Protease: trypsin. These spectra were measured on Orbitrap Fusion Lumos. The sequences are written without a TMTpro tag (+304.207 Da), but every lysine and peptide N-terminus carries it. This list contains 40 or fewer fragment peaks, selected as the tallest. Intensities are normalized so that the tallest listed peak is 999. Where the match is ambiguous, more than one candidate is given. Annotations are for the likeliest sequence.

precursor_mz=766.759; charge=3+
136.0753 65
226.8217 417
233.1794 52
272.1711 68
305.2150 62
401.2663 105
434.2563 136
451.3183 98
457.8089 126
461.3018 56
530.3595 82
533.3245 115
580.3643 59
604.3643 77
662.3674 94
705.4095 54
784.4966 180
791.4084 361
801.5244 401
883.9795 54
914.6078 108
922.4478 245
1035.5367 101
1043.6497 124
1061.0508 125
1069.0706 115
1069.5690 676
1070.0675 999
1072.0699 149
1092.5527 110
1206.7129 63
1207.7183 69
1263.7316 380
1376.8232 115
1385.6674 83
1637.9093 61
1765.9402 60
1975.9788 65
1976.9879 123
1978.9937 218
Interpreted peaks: Imm-Y at 136.0753 | y2+ at 272.1711 | whole tag at 305.2150 | y4++ at 401.2663 | b1+ at 434.2563 | y5++ at 457.8089 | internal-PK at 530.3595 | b2+ at 533.3245 | b3+ at 662.3674 | y4-NH3+ at 784.4966 | b4+ at 791.4084 | y4+ at 801.5244 | y5+ at 914.6078 | b5+ at 922.4478 | b6+ at 1035.5367 | y6+ at 1043.6497 | b7+ at 1092.5527 | y7+ at 1206.7129 | y7+ iso1 at 1207.7183 | y8+ at 1263.7316 | y9+ at 1376.8232 | y12+ at 1765.9402
Proposed peptides:
  EVEEMIGYEIPKPR - high
Formula: C91[13C]14H170N20[15N]4O30S
Calculated monoisotopic mass: 2297.2586 Da
Matched intensity: 48%
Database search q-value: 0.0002
Neutral mass: 2297.255 Da
Order not shown by the fragments: P11-K12, P13-R14